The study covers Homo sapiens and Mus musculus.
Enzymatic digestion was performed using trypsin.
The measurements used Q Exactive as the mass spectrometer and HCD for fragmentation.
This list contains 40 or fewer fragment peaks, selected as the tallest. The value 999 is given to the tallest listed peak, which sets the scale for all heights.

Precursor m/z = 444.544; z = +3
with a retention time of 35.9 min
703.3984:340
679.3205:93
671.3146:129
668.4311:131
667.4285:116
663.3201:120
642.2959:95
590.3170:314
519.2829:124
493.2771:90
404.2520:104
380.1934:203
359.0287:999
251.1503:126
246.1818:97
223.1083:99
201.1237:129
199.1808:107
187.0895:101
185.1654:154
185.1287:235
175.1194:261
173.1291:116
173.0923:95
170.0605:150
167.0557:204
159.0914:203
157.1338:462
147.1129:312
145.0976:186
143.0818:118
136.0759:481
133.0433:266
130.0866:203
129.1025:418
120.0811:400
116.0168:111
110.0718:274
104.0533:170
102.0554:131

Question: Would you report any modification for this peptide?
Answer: The answer is yes: carbamidomethylation on C5 and carbamidomethylation on C6.

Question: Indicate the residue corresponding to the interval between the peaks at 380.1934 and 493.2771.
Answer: They sit 113.0837 apart, and that matches leucine or isoleucine (L/I) (residue mass 113.0841).

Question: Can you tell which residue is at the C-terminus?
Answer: K, lysine.

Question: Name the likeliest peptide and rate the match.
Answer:
* LHEIC(+57.02)C(+57.02)SWVK | strong

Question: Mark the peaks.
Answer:
m/z 102.0554: immonium E
m/z 110.0718: immonium H
m/z 129.1025: y1-H2O
m/z 130.0866: y1-NH3
m/z 133.0433: immonium C(cam)
m/z 147.1129: y1
m/z 159.0914: immonium W
m/z 246.1818: y2
m/z 251.1503: b2
m/z 380.1934: b3
m/z 493.2771: b4
m/z 679.3205: y5

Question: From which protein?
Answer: Protein phosphatase 1E (PPM1E, Q8WY54, Homo sapiens), residues 209 to 218 (other genes whose proteins hold it: 1).

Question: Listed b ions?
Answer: b2, b3 and b4.

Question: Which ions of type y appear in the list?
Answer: y1, y2 and y5.